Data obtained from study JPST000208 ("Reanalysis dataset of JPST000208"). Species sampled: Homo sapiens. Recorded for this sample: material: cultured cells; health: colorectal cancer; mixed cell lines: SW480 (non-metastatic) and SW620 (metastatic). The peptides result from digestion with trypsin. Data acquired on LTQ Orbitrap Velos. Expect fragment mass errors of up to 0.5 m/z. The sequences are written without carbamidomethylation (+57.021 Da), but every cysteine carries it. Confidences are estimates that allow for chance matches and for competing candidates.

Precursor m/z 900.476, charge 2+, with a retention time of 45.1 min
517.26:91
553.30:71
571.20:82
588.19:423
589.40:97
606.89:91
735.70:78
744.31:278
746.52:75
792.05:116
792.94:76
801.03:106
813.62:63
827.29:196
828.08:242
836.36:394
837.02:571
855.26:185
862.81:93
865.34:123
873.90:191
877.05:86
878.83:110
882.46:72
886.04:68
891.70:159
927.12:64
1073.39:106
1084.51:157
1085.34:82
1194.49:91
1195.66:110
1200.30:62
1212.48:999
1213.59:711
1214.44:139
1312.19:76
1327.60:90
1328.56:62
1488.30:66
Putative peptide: KALCDPLEEVREAAAK
Confidence: confident
Modifications: only the fixed ones; Calculated mass: 1798.9247 Da; Intensity explained: 56%; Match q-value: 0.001; Protein match: Stalled ribosome sensor GCN1 (GCN1, Q92616); Position in protein: 2012-2027; Observed mass: 1798.937 Da; Residues whose order the peaks leave open: L3-C4, P6-E9, V10-K16
Assigned peaks: 571.20 (b5-17), 588.19 (b5), 606.89 (y11^2+), 744.31 (y7), 792.05 (b14^2+ or y14-18^2+), 801.03 (y14^2+), 827.29 (b15^2+ or y15-18^2+), 836.36 (y15^2+), 891.70 (precursor-18^2+), 1194.49 (y11-18), 1195.66 (y11-17), 1212.48 (y11), 1213.59 (y11 isotope), 1327.60 (y12), 1328.56 (y12 isotope)